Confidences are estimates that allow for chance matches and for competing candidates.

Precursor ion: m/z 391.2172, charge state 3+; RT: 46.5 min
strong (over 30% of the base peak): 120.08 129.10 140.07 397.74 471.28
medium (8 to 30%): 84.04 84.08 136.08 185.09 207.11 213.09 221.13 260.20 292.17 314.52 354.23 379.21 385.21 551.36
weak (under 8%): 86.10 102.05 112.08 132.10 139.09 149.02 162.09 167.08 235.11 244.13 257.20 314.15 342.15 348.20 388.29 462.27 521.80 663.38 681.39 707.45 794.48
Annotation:
m/z 132.10: y1+
m/z 260.20: y2+
m/z 388.29: y3+
m/z 551.36: y4+
m/z 707.45: y6+
m/z 354.23: y6++
m/z 794.48: y7+
m/z 397.74: y7++
m/z 471.28: y8++
m/z 314.52: y8+++
m/z 521.80: y9++
m/z 348.20: y9+++
m/z 462.27: y8-H2O++
m/z 213.09: b2-H2O+
m/z 102.05: a1+
m/z 385.21: parent-H2O+++
m/z 207.11: int FS-CO
m/z 235.11: int FS
m/z 244.13: int SGV
m/z 257.20: int KK
m/z 292.17: int YK
m/z 84.04: immonium E-H2O
m/z 84.08: immonium K-NH3
m/z 86.10: immonium L/I
m/z 120.08: immonium F
m/z 136.08: immonium Y
Top hit: ETFSGVYKKL, probability 0.99
PTMs: none
Molecular formula: C55H86N12O16
Monoisotopic mass: 1170.6285 Da
Precursor mass error: +1.1 ppm
Intensity explained: 74%
Cleavages seen: 8 of 9
Protein match: Small ribosomal subunit protein eS7 (RPS7, P62081)
Protein positions: 171-180
Species: Homo sapiens
Stretches of unproven order: G5-V6

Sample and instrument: The sample is from Homo sapiens. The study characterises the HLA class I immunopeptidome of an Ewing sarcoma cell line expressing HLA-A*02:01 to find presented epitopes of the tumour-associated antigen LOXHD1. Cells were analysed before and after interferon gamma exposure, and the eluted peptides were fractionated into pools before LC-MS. There was no protease digestion in this experiment. MS/MS on Orbitrap Fusion, fragmentation by HCD.